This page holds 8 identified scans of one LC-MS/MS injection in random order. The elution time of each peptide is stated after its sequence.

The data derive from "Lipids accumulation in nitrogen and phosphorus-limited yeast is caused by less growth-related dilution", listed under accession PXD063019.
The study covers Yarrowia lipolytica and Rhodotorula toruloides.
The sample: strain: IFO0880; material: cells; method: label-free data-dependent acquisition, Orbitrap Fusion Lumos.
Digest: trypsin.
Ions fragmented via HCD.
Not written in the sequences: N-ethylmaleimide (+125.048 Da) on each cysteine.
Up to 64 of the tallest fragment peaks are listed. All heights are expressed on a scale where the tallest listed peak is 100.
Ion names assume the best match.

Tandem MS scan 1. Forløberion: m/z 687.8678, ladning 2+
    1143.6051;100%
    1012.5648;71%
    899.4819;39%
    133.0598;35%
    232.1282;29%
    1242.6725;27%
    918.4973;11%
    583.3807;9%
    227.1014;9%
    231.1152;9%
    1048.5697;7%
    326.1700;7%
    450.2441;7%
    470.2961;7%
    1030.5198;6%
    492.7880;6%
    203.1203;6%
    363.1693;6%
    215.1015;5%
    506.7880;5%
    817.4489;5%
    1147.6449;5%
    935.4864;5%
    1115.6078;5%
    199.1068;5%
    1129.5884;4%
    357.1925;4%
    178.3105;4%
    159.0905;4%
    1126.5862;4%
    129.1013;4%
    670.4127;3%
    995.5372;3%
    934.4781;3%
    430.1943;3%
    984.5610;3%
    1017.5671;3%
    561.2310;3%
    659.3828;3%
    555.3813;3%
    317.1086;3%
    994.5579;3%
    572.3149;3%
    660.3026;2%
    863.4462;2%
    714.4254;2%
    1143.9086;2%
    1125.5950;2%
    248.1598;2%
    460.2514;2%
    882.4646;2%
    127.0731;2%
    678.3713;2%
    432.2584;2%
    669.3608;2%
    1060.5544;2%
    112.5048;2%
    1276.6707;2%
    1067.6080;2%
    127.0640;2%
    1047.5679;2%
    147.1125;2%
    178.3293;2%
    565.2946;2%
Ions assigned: 133.0598 (y1 +N), 232.1282 (y2 +V), 363.1693 (y3 +M), 470.2961 (b4), 583.3807 (b5 +L), 670.4127 (b6 +S), 899.4819 (b8 +ND), 450.2441 (b8 2+), 1012.5648 (b9 +I), 506.7880 (b9 2+), 1143.6051 (b10 +M), 1242.6725 (b11 +V), 215.1015 (y2-NH3), 994.5579 (b9-H2O), 995.5372 (b9-NH3), 1125.5950 (b10-H2O), 1126.5862 (b10-NH3), 555.3813 (a5), 1115.6078 (a10), 203.1203 (internal MV-CO), 231.1152 (internal MV), 317.1086 (internal SND), 430.1943 (internal LSND)
Ranking:
1. KLDILSNDIMVN	confident
RT (min): 71.7

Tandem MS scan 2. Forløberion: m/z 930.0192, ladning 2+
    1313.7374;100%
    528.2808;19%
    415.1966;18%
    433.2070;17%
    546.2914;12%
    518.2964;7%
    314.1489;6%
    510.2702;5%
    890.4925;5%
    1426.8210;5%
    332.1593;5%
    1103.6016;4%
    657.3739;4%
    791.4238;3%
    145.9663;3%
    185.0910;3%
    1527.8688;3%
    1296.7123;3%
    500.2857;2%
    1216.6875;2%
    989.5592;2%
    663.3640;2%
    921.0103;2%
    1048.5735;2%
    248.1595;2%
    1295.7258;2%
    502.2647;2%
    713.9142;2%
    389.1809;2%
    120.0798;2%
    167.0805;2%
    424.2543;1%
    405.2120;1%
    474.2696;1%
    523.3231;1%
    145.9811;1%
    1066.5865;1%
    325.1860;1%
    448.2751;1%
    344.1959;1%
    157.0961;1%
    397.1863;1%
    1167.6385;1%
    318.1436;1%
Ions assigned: 248.1595 (y2 +TK), 448.2751 (y4 +SI), 663.3640 (y6 +NT), 791.4238 (y7 +Q), 890.4925 (y8 +V), 989.5592 (y9 +V), 1103.6016 (y10 +N), 1216.6875 (y11 +L), 1313.7374 (y12 +P), 657.3739 (y12 2+), 1426.8210 (y13 +I), 713.9142 (y13 2+), 1527.8688 (y14 +T), 185.0910 (b2 +PS), 332.1593 (b3 +F), 433.2070 (b4 +T), 546.2914 (b5 +I), 1295.7258 (y12-H2O), 1296.7123 (y12-NH3), 167.0805 (b2-H2O), 314.1489 (b3-H2O), 415.1966 (b4-H2O), 528.2808 (b5-H2O), 157.0961 (a2), 405.2120 (a4), 518.2964 (a5), 921.0103 (precursor-H2O 2+), 325.1860 (internal PLN), 424.2543 (internal PLNV), 523.3231 (internal PLNVV), 120.0798 (F immonium)
Ranking:
1. PSFTIPLNVVQNTSITK	confident
RT (min): 81.3

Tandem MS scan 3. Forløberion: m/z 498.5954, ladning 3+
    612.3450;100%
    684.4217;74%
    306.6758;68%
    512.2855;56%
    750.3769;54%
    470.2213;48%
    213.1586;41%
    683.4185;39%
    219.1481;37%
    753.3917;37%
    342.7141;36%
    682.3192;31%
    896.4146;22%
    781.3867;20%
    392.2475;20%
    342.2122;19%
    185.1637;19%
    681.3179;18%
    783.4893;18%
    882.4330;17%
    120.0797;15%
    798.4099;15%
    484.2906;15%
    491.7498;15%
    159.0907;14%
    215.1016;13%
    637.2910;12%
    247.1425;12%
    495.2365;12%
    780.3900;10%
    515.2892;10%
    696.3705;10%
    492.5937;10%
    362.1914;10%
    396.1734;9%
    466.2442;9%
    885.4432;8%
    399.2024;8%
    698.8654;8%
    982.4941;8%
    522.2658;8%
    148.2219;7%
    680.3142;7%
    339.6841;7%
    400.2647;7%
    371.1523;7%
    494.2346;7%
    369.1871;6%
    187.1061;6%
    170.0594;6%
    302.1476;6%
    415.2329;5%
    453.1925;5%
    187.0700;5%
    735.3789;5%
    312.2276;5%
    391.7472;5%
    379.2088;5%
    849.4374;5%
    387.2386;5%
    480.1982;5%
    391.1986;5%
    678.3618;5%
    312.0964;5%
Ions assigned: 400.2647 (y3 +RPK), 515.2892 (y4 +D), 612.3450 (y5 +P), 306.6758 (y5 2+), 798.4099 (y7 +GE), 885.4432 (y8 +S), 982.4941 (y9 +P), 491.7498 (y9 2+), 698.8654 (y13 2+), 466.2442 (y13 3+), 399.2024 (b4), 512.2855 (b5 +I), 696.3705 (b7 +PS), 753.3917 (b8 +G), 882.4330 (b9 +E), 362.1914 (y6-H2O 2+), 781.3867 (y7-NH3), 391.1986 (y7-NH3 2+), 678.3618 (b7-H2O), 735.3789 (b8-H2O), 484.2906 (a5), 492.5937 (precursor-H2O 3+), 302.1476 (internal PFG), 369.1871 (internal PDR), 371.1523 (internal PSGE), 415.2329 (internal PFGI), 120.0797 (F immonium)
Ranking:
1. PPFGIPSGEPDRPK	confident
RT (min): 65.9

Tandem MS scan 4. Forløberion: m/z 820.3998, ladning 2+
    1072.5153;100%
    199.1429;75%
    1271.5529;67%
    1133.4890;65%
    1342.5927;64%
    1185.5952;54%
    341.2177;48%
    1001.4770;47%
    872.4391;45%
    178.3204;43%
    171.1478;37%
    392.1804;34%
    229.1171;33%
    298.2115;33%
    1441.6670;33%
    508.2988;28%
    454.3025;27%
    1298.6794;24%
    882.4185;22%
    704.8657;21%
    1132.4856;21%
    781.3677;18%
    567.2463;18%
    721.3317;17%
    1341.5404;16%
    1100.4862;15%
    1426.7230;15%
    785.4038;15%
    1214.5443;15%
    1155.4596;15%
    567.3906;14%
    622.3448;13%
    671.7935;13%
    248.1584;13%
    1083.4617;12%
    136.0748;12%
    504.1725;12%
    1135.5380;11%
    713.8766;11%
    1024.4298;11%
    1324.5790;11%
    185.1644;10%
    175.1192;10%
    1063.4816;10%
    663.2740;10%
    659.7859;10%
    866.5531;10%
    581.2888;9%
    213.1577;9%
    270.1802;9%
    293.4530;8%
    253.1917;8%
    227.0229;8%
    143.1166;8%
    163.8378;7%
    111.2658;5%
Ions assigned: 248.1584 (y2 +TK), 581.2888 (y5 +DFA), 781.3677 (y7 +AE), 882.4185 (y8 +T), 1100.4862 (y9 +W(diox)), 1214.5443 (y10 +N), 1271.5529 (y11 +G), 1342.5927 (y12 +A), 671.7935 (y12 2+), 1441.6670 (y13 +V), 721.3317 (y13 2+), 199.1429 (b2 +VV), 298.2115 (b3 +V), 1083.4617 (y9-NH3), 1324.5790 (y12-H2O), 663.2740 (y12-NH3 2+), 171.1478 (a2), 270.1802 (internal VVA)
Ranking:
1. VVVAGNW(diox)TAEDFATK	probable
RT (min): 55.6

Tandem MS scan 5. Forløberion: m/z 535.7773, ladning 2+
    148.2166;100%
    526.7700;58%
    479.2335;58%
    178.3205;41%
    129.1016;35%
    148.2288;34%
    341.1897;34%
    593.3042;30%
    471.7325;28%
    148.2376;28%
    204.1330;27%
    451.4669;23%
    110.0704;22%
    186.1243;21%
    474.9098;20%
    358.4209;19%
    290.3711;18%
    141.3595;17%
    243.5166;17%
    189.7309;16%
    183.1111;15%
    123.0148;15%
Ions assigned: 204.1330 (y2 +GK), 341.1897 (y3 +H), 479.2335 (y8 2+), 593.3042 (b5), 129.1016 (y1-H2O), 186.1243 (y2-H2O), 526.7700 (precursor-H2O 2+), 110.0704 (H immonium)
Ranking:
1. LNDHLHHGK	confident
RT (min): 17.7

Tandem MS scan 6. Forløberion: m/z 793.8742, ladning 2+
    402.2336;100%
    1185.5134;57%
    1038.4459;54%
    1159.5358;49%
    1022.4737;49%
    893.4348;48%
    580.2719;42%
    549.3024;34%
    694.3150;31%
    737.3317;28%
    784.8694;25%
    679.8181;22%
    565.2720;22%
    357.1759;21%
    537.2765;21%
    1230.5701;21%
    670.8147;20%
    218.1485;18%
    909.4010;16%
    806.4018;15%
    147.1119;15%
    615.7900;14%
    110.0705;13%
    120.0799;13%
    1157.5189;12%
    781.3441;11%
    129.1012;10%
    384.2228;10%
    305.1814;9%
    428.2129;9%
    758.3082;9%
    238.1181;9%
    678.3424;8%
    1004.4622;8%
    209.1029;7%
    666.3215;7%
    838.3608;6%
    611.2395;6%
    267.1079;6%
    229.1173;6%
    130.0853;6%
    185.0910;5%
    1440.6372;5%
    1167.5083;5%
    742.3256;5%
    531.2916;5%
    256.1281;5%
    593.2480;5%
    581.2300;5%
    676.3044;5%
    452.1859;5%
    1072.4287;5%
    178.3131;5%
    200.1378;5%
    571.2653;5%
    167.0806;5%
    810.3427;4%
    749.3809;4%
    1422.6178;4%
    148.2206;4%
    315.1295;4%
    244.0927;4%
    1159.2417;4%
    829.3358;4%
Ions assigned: 147.1119 (y1 +K), 218.1485 (y2 +A), 305.1814 (y3 +S), 402.2336 (y4 +P), 549.3024 (y5 +F), 678.3424 (y6 +E), 749.3809 (y7 +A), 806.4018 (y8 +G), 893.4348 (y9 +S), 1022.4737 (y10 +E), 1159.5358 (y11 +H), 580.2719 (y11 2+), 1230.5701 (y12 +A), 615.7900 (y12 2+), 679.8181 (y13 2+ +Q), 737.3317 (y14 2+ +D), 229.1173 (b2 +ID), 357.1759 (b3 +Q), 428.2129 (b4 +A), 565.2720 (b5 +H), 694.3150 (b6 +E), 781.3441 (b7 +S), 838.3608 (b8 +G), 909.4010 (b9 +A), 1038.4459 (b10 +E), 1185.5134 (b11 +F), 1440.6372 (b14 +PSA), 129.1012 (y1-H2O), 130.0853 (y1-NH3), 200.1378 (y2-H2O), 384.2228 (y4-H2O), 531.2916 (y5-H2O), 1004.4622 (y10-H2O), 571.2653 (y11-H2O 2+), 670.8147 (y13-H2O 2+), 676.3044 (b6-H2O), 1167.5083 (b11-H2O), 1422.6178 (b14-H2O), 537.2765 (a5), 666.3215 (a6), 1157.5189 (a11), 784.8694 (precursor-H2O 2+), 167.0806 (internal PS-H2O), 185.0910 (internal PS), 209.1029 (internal AH), 238.1181 (internal PSA-H2O), 244.0927 (internal DQ), 256.1281 (internal PSA), 267.1079 (internal HE), 315.1295 (internal DQA), 452.1859 (internal DQAH), 110.0705 (H immonium), 120.0799 (F immonium)
Ranking:
1. IDQAHESGAEFPSAK	confident
RT (min): 38.1

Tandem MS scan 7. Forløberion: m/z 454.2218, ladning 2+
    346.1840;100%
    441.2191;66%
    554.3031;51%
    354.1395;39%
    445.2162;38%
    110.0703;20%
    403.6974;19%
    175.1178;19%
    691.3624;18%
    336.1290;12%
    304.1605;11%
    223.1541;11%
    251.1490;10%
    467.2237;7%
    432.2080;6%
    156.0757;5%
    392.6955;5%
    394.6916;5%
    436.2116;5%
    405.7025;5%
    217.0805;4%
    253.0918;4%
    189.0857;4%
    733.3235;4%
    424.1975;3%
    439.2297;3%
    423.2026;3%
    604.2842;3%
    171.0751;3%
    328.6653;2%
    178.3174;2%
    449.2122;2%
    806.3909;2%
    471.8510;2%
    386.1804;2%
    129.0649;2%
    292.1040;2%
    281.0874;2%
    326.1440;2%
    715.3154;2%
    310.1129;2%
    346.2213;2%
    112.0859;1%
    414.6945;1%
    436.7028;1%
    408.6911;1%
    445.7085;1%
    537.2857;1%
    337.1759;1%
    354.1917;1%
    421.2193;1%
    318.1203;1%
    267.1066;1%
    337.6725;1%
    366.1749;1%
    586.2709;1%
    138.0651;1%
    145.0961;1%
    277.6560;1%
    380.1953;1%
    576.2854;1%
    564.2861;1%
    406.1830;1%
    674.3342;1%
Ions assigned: 175.1178 (y1 +R), 304.1605 (y2 +E), 441.2191 (y3 +H), 554.3031 (y4 +I), 277.6560 (y4 2+), 691.3624 (y5 +H), 346.1840 (y5 2+), 806.3909 (y6 +D), 403.6974 (y6 2+), 217.0805 (b2 +TD), 354.1395 (b3 +H), 467.2237 (b4 +I), 604.2842 (b5 +H), 733.3235 (b6 +E), 674.3342 (y5-NH3), 337.1759 (y5-H2O 2+), 337.6725 (y5-NH3 2+), 394.6916 (y6-H2O 2+), 336.1290 (b3-H2O), 449.2122 (b4-H2O), 586.2709 (b5-H2O), 715.3154 (b6-H2O), 189.0857 (a2), 326.1440 (a3), 439.2297 (a4), 576.2854 (a5), 445.2162 (precursor-H2O 2+), 445.7085 (precursor-NH3 2+), 223.1541 (internal HI-CO), 251.1490 (internal HI), 253.0918 (internal DH), 267.1066 (internal HE), 366.1749 (internal DHI), 110.0703 (H immonium), 112.0859 (R-NH3 immonium)
Ranking:
1. TDHIHER	confident
RT (min): 20.1

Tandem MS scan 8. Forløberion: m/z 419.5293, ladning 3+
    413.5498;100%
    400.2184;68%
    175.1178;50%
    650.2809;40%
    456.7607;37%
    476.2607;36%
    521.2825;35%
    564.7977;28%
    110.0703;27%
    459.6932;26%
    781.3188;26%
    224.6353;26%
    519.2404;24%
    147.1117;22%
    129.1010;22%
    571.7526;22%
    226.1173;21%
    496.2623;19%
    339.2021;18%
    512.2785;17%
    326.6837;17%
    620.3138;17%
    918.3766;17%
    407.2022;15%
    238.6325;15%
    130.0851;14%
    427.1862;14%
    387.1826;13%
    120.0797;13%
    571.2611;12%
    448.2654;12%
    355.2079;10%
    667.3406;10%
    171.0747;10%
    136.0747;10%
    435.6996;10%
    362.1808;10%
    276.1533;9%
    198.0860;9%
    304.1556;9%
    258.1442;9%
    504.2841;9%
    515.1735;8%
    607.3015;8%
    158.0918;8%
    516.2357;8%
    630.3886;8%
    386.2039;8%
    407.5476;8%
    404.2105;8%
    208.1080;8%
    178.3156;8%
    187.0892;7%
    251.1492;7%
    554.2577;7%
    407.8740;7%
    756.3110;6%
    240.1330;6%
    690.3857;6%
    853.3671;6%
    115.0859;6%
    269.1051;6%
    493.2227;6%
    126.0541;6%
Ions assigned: 147.1117 (y1 +K), 276.1533 (y2 +E), 404.2105 (y3 +Q), 519.2404 (y4 +D), 650.2809 (y5 +M), 781.3188 (y6 +M), 918.3766 (y7 +H), 459.6932 (y7 2+), 516.2357 (y8 2+ +L), 226.1173 (b2 +PQ), 339.2021 (b3 +L), 476.2607 (b4 +H), 238.6325 (b4 2+), 607.3015 (b5 +M), 304.1556 (b5 2+), 853.3671 (b7 +MD), 427.1862 (b7 2+), 129.1010 (y1-H2O), 130.0851 (y1-NH3), 258.1442 (y2-H2O), 386.2039 (y3-H2O), 387.1826 (y3-NH3), 571.2611 (y9-H2O 2+), 571.7526 (y9-NH3 2+), 208.1080 (b2-H2O), 448.2654 (a4), 515.1735 (internal HMMD), 110.0703 (H immonium)
Ranking:
1. PQLHMMDQEK	confident
RT (min): 29.3